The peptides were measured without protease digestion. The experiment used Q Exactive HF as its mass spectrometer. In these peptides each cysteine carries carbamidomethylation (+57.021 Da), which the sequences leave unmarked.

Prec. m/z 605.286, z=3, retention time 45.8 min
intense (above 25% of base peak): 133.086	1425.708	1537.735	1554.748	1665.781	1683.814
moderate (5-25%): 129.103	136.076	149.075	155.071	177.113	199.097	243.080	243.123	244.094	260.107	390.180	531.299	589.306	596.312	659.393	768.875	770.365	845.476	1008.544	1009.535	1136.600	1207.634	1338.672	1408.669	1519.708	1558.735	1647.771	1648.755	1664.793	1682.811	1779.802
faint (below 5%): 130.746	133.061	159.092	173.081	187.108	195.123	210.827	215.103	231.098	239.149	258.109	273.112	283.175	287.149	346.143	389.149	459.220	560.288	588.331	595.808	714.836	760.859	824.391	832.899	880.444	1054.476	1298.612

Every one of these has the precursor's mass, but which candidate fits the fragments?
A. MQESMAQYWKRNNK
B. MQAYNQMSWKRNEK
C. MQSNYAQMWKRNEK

The answer is A, MQESMAQYWKRNNK. b and y ions matched to peaks: 12 for A, 3 for B and 5 for C.

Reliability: 99%
Matched peaks:
1554.748: y12
1665.781: y13-17
1537.735: y12-17
1425.708: y11
1683.814: y13 isotope
1682.811: y13
260.107: b2
129.103: y1-18
1664.793: y13-18
1207.634: y9
531.299: y4
845.476: y6
136.076: immonium Y
243.080: b2-17
768.875: y12-18^2+
1338.672: y10
1136.600: y8
1408.669: y11-17
1008.544: y7
659.393: y5
389.149: b3
560.288: y8-17^2+
595.808: y9-17^2+
258.109: int QE
832.899: y13-18^2+
159.092: immonium W